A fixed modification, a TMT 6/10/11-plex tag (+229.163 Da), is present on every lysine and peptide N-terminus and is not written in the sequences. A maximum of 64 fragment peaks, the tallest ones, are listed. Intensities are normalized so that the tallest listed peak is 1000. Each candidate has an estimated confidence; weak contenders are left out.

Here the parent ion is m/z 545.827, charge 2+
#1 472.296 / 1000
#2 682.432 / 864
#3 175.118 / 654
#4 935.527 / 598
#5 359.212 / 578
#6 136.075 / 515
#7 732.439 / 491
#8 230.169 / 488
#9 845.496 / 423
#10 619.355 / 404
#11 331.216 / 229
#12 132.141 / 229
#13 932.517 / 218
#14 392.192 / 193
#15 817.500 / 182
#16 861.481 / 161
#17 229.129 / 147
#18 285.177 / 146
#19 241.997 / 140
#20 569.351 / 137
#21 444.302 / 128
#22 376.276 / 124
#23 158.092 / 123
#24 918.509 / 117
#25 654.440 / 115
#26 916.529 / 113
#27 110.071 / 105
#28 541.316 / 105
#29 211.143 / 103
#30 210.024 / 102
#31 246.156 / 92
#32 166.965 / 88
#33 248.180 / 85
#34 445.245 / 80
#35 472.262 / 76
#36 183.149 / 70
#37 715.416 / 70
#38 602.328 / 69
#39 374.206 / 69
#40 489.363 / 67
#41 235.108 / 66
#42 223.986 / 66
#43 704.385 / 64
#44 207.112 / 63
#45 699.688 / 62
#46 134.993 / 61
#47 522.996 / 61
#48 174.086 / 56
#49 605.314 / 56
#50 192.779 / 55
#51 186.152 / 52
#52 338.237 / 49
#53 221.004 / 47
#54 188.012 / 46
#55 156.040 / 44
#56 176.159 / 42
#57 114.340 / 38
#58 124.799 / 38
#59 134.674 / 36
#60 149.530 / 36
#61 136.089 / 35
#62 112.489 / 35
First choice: ELPLYAR (fair)
Fragment annotation:
#1 472.296 / 1000 b(2)
#2 682.432 / 864 b(4)
#3 175.118 / 654 y(1)
#4 935.527 / 598 unknown
#5 359.212 / 578 b(1)
#6 136.075 / 515 imm. Y
#7 732.439 / 491 y(6)
#8 230.169 / 488 intact tag
#9 845.496 / 423 b(5)
#10 619.355 / 404 y(5)
#11 331.216 / 229 a(1)
#12 132.141 / 229 unknown
#13 932.517 / 218 unknown
#14 392.192 / 193 y(3)-NH3
#15 817.500 / 182 a(5)
#16 861.481 / 161 unknown
#17 229.129 / 147 y(2)-NH3
#18 285.177 / 146 unknown
#19 241.997 / 140 unknown
#20 569.351 / 137 b(3)
#21 444.302 / 128 a(2)
#22 376.276 / 124 unknown
#23 158.092 / 123 y(1)-NH3
#24 918.509 / 117 unknown
#25 654.440 / 115 a(4)
#26 916.529 / 113 b(6)
#27 110.071 / 105 unknown
#28 541.316 / 105 unknown
#29 211.143 / 103 LP internal
#30 210.024 / 102 unknown
#31 246.156 / 92 y(2)
#32 166.965 / 88 unknown
#33 248.180 / 85 unknown
#34 445.245 / 80 PLYA internal
#35 472.262 / 76 unknown
#36 183.149 / 70 LP-CO internal
#37 715.416 / 70 y(6)-NH3
#38 602.328 / 69 y(5)-NH3
#39 374.206 / 69 PLY internal
#40 489.363 / 67 unknown
#41 235.108 / 66 YA internal
#42 223.986 / 66 unknown
#43 704.385 / 64 unknown
#44 207.112 / 63 YA-CO internal
#45 699.688 / 62 unknown
#46 134.993 / 61 unknown
#47 522.996 / 61 unknown
#48 174.086 / 56 unknown
#49 605.314 / 56 unknown
#50 192.779 / 55 unknown
#51 186.152 / 52 unknown
#52 338.237 / 49 unknown
#53 221.004 / 47 unknown
#54 188.012 / 46 unknown
#55 156.040 / 44 unknown
#56 176.159 / 42 unknown
#57 114.340 / 38 unknown
#58 124.799 / 38 unknown
#59 134.674 / 36 unknown
#60 149.530 / 36 unknown
#61 136.089 / 35 unknown
#62 112.489 / 35 unknown

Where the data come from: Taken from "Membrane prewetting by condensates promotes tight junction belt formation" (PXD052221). Material from Canis lupus familiaris was analysed. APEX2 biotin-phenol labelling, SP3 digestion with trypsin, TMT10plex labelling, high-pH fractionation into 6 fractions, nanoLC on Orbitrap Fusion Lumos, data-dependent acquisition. Recorded for this sample: strain: MDCK-II. The digest was prepared with trypsin. Acquisition was done on Orbitrap Fusion Lumos.